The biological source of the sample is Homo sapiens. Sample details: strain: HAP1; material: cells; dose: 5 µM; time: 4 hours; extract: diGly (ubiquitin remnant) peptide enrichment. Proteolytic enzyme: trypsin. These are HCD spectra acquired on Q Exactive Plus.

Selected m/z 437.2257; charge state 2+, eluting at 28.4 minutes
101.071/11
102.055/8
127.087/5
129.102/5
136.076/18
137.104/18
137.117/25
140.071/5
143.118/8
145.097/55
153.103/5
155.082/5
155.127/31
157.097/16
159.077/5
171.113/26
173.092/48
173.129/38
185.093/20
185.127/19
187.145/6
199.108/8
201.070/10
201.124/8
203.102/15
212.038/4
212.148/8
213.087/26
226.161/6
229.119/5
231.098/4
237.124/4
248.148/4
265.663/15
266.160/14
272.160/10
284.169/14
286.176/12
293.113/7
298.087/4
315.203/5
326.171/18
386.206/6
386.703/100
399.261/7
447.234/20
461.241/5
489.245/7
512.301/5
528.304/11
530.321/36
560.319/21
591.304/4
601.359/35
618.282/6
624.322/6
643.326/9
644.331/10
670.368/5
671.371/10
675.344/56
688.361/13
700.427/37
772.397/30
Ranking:
#1 TPDLYEK[+8.0142] 0.99
Mods: a heavy SILAC label on K7
Formula: C33[13C]6H60N6[15N]2O14
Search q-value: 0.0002
From protein: Zinc finger ZZ-type and EF-hand domain-containing protein 1 (ZZEF1, O43149)
Protein positions: 1348-1354
Protein's organism: Homo sapiens
Neutral mass: 872.437 Da
Residues the ladder does not order: none
Assignments: 155.127 (y1), 284.169 (y2), 447.234 (y3), 560.319 (y4), 675.344 (y5), 772.397 (y6), 386.703 (y6 2+), 199.108 (b2), 137.117 (y1-H2O), 266.160 (y2-H2O), 171.113 (a2), 326.171 (PDL internal), 102.055 (imm E), 136.076 (imm Y)